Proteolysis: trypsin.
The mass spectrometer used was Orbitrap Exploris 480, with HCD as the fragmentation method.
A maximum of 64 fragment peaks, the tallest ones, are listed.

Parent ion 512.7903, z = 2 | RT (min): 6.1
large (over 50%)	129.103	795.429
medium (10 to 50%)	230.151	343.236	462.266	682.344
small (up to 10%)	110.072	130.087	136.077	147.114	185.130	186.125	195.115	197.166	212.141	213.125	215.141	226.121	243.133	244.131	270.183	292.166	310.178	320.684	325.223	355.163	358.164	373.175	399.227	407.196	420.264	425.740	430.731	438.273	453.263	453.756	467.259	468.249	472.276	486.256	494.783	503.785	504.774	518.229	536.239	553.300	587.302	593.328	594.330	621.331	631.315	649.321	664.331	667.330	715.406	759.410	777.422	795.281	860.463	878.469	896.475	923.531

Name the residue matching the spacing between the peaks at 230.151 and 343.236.
The separation is 113.085, consistent with leucine or isoleucine (L/I) at residue mass 113.084.

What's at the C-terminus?
It is lysine (K).

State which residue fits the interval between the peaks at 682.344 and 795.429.
A difference of 113.085 is observed; it matches leucine or isoleucine (L/I), residue mass 113.084.

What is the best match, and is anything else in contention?
TKIEDKYK (firm)

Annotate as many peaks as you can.
y1-H2O at 129.103, y1-NH3 at 130.087, Y immonium at 136.077, y1 at 147.114, b2-H2O at 212.141, b2-NH3 at 213.125, IE-CO internal at 215.141, b2 at 230.151, IE internal at 243.133, DK internal at 244.131, y2-H2O at 292.166, y2 at 310.178, b3-H2O at 325.223, b3 at 343.236, EDK-H2O internal at 355.163, IED internal at 358.164, EDK internal at 373.175, DKY internal at 407.196, y3-H2O at 420.264, b7-H2O(2+) at 430.731, y3 at 438.273, y7-H2O(2+) at 453.263, y7-NH3(2+) at 453.756, y7(2+) at 462.266, b4 at 472.276, KIED internal at 486.256, p-H2O(2+) at 503.785, EDKY internal at 536.239, y4 at 553.300, b5 at 587.302, y5-H2O at 664.331, y5 at 682.344, b6 at 715.406, y6-H2O at 777.422, y6 at 795.429, b7-H2O at 860.463, b7 at 878.469, y7 at 923.531

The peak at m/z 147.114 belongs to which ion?
m/z 147.114 represents y1, namely the last residue (K), charge 1+.

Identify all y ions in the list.
y1, y2, y3, y4, y5, y6 and y7.